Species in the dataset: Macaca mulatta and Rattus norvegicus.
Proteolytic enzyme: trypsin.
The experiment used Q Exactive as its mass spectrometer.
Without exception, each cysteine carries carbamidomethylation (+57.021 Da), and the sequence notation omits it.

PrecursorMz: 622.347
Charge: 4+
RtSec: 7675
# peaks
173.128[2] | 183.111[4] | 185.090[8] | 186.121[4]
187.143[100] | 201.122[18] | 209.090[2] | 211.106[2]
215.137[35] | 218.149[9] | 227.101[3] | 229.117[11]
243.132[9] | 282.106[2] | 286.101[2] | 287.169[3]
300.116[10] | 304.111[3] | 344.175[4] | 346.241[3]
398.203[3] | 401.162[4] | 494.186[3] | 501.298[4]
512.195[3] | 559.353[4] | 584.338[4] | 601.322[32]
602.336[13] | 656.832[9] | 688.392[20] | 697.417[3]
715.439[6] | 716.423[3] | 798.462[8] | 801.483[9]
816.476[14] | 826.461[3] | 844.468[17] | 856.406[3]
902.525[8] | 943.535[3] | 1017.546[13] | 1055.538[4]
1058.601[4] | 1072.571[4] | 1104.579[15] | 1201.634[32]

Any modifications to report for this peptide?
No.

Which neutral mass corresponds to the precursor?
The calculation (m/z − 1.00728) × 4 returns 2485.359 Da.

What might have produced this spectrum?
TLTGKTITLEVEPSNTIENVKAK (99%)

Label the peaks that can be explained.
218.15 = y2 +AK, 346.24 = y3 +K, 559.35 = y5 +NV, 688.39 = y6 +E, 801.48 = y7 +I, 902.53 = y8 +T, 215.14 = b2 +TL, 501.30 = b5 +TGK, 715.44 = b7 +TI, 816.48 = b8 +T, 1058.60 = b10 +LE, 201.12 = y2-NH3, 656.83 = y12-NH3++, 584.34 = b6-H2O, 697.42 = b7-H2O, 798.46 = b8-H2O, 187.14 = a2, 185.09 = PS internal, 186.12 = GK internal, 209.09 = EP-H2O internal, 211.11 = EV-H2O internal, 227.10 = EP internal, 229.12 = EV internal, 243.13 = LE internal, 287.17 = TGK internal